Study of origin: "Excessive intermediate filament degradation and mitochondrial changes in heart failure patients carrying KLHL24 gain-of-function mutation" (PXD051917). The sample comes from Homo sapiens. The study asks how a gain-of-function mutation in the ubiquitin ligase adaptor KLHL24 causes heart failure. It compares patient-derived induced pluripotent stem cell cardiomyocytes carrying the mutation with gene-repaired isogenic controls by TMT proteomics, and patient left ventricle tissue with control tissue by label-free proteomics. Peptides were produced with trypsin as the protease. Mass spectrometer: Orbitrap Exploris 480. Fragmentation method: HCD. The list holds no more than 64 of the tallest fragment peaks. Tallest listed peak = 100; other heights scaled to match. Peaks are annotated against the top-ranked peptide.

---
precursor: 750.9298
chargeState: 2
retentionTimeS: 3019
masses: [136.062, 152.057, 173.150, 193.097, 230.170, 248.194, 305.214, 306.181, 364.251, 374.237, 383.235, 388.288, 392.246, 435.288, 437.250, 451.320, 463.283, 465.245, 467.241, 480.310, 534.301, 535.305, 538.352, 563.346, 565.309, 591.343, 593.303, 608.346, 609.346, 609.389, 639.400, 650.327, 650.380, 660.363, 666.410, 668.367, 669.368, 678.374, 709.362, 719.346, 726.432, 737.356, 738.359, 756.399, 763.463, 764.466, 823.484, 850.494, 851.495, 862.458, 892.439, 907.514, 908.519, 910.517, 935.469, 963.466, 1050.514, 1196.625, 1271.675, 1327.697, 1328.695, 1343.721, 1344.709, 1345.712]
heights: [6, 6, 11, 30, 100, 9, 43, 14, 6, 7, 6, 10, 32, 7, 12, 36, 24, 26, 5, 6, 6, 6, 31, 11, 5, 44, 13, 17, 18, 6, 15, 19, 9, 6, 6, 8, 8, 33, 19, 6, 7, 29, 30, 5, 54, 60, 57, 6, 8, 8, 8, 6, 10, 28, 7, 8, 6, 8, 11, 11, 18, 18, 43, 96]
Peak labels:
- y1 +K(tmtpro), 451.320
- y2 +S, 538.352
- y3 +T, 639.400
- y4 +S, 726.432
- y5 +P, 823.484
- y6 +S, 910.517
- b1 +(tmtpro)-S, 392.246
- b2 +A, 463.283
- b3 +Q, 591.343
- b4 +S, 678.374
- b6 +PS, 862.458
- b4-H2O, 660.363
- a1, 364.251
- a2, 435.288
- a3, 563.346
- a4, 650.380
- intact tag, 305.214
Potential peptides:
  (tmtpro)-SAQSPSTSK(tmtpro) (99%)
Calculated monoisotopic mass: 1499.8441 Da; Error: +0.7 ppm; Protein: E3 ubiquitin-protein ligase TRIP12 (TRIP12, Q14669); Location: 124-132; Protein's organism: Homo sapiens; Measured neutral mass: 1499.845 Da
Another precursor seems to contribute: (tmtpro)-C(cam)QGSPGASK(tmtpro) (2+), giving b2 593.303, y3 609.389, b3 650.327, y4 666.410, b4 737.356, y5 763.463, y6 850.494, y7 907.514